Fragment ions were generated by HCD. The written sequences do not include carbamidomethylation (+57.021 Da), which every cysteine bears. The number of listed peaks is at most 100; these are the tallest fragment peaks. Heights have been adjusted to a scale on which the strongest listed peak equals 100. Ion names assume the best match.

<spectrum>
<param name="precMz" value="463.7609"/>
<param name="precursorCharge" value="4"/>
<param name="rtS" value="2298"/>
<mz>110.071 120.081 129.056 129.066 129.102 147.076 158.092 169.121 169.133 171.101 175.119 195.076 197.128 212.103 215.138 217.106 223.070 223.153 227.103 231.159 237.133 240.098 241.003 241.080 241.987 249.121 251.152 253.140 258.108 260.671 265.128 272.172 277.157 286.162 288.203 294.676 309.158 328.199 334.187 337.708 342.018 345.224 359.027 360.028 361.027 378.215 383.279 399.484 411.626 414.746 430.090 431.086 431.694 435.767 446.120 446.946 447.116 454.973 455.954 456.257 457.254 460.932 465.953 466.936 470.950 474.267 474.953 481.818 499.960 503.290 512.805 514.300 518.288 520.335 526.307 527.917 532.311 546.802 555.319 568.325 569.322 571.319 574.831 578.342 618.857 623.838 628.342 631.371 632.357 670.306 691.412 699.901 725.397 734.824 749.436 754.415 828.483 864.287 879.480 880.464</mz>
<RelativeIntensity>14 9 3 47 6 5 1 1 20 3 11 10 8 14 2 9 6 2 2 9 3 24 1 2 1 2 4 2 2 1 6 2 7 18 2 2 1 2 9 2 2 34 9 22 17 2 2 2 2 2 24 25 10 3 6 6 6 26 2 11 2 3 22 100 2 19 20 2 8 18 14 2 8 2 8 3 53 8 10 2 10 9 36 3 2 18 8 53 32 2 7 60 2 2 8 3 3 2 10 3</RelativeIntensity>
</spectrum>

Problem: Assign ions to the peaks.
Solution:
* 175.119 = y1 +R
* 288.203 = y2 +L
* 345.224 = y3 +G
* 474.267 = y4 +E
* 571.319 = y5 +P
* 286.162 = y5++
* 628.342 = y6 +G
* 725.397 = y7 +P
* 518.288 = y10++ +RPG
* 574.831 = y11++ +L
* 631.371 = y12++ +L
* 699.901 = y13++ +H
* 466.936 = y13+++
* 749.436 = y14++ +V
* 499.960 = y14+++
* 532.311 = y15+++ +P
* 399.484 = y15++++
* 258.108 = b2 +EQ
* 158.092 = y1-NH3
* 328.199 = y3-NH3
* 456.257 = y4-H2O
* 277.157 = y5-H2O++
* 240.098 = b2-H2O
* 241.080 = b2-NH3
* 555.319 = b10-H2O++
* 632.357 = b12-H2O++
* 169.133 = int. PV-CO
* 197.128 = int. PV
* 212.103 = int. GPG
* 223.153 = int. HL-CO
* 227.103 = int. PE
* 237.133 = int. VH
* 251.152 = int. HL
* 309.158 = int. PGPG
* 334.187 = int. PVH
* 383.279 = int. LLR
* 520.335 = int. HLLR
* 110.071 = Imm-H

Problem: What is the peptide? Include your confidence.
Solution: EQPVHLLRPGPGPEGLR
Match confidence: confident
Alternatives: nothing close